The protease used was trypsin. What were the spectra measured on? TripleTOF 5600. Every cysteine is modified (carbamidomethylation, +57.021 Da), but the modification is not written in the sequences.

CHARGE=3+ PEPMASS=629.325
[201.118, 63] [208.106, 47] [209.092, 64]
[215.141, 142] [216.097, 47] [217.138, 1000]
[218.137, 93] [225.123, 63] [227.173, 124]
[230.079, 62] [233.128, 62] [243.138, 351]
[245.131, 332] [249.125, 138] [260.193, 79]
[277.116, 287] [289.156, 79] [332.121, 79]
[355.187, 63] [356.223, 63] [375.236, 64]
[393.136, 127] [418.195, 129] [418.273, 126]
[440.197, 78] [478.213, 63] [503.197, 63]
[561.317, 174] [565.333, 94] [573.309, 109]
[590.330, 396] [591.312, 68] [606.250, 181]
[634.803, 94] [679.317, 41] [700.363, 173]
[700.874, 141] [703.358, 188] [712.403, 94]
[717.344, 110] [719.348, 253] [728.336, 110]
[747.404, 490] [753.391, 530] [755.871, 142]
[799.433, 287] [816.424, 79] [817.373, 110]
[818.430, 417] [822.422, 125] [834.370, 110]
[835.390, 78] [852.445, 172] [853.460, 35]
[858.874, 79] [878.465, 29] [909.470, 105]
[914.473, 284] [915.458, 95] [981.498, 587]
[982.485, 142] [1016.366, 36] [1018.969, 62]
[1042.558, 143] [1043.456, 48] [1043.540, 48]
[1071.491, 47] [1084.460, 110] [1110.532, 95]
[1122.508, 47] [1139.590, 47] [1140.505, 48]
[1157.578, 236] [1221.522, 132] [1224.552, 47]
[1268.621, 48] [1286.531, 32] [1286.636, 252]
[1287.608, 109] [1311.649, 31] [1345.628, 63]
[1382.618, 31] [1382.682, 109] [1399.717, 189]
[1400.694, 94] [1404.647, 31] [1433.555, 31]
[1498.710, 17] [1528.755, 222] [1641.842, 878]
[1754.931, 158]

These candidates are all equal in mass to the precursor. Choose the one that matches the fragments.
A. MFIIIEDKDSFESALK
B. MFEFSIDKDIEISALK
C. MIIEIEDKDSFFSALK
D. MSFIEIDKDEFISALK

Answer: C, MIIEIEDKDSFFSALK.

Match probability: 99%
Fragment assignments: y2 260.193; y4 418.273; y5 565.333; y6 712.403; y7 799.433; y8 914.473; y9 1042.558; y10 1157.578; y11 1286.636; y12 1399.717; y12 2+ 700.363; y13 1528.755; y14 1641.842; y15 1754.931; b2 245.131; y10-H2O 1139.590; y11-H2O 1268.621; y11-H2O 2+ 634.803; y12-NH3 1382.682; y13-H2O 2+ 755.871; a2 217.138